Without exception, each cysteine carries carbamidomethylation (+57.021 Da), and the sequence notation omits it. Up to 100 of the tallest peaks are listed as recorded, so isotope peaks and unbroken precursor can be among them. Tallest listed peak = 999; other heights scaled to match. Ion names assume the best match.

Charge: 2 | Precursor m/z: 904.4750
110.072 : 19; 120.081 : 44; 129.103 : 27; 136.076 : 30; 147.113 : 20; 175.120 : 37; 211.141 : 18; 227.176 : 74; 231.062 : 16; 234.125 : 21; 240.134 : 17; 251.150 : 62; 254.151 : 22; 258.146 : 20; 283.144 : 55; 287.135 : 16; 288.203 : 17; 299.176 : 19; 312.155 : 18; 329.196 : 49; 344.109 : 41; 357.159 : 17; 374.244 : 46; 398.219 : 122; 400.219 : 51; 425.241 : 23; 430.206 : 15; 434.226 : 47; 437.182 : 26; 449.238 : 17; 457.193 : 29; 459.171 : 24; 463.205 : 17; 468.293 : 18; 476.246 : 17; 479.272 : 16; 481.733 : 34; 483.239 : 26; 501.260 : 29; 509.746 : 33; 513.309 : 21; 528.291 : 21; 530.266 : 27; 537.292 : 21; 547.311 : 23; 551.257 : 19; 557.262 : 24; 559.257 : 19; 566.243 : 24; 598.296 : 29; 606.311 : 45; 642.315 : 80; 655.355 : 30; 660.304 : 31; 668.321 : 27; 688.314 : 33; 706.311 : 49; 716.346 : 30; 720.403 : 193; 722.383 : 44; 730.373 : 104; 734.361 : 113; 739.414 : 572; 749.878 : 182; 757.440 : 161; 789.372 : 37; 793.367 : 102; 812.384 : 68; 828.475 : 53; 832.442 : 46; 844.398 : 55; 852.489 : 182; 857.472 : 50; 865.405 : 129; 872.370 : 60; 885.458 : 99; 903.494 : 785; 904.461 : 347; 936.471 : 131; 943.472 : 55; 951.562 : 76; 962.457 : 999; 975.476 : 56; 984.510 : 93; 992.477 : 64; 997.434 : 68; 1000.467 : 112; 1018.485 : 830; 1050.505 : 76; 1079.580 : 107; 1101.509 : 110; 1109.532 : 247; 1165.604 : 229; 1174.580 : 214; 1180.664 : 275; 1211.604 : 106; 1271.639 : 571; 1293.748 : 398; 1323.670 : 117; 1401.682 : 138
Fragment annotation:
ion	m/z
y1 +K	147.113
y7	793.367
y9 +PQ	1018.485
y9²⁺	509.746
y11 +GV	1174.580
y12 +P	1271.639
b2 +LL	227.176
b3 +F	374.244
y1-H2O	129.103
y9-H2O	1000.467
internal PGV	254.151
internal PQGF	430.206
internal PQGFET	660.304
immonium F	120.081
immonium Y	136.076
Hits: {"LLFYPGVPQGFETPDK": "very likely"}
Mods: none
Formula: C87H126N18O24
Matched intensity: 21%
Cleavages seen: 7 of 15
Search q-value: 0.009
Taxon: Toxoplasma gondii
Neutral mass: 1806.935 Da
Order not shown by the fragments: G6-V7, P8-Q9, G10-D15
Further peaks fit a co-eluting peptide: IHFMLSSYAPIISAEK (2+, m/z 903.98): b2 251.150, b3 398.219, y4 434.226, y5 547.311, b9 1050.505

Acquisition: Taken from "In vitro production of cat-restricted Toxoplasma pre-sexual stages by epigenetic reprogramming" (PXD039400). Species in the dataset: Homo sapiens and Toxoplasma gondii RH. Sample conditions: strain: RH AP2XII-1 mAID / AP2XI-2 mAID; material: infected human foreskin fibroblast cells; genotype: AP2XII-1 and AP2XI-2 conditional double knockdown (auxin-inducible degron); treatment: indole-3-acetic acid (AP2 depletion); time: 48 h; medium: DMEM with 10% fetal bovine serum. The peptides come from proteins digested with trypsin. Source instrument: Q Exactive HF.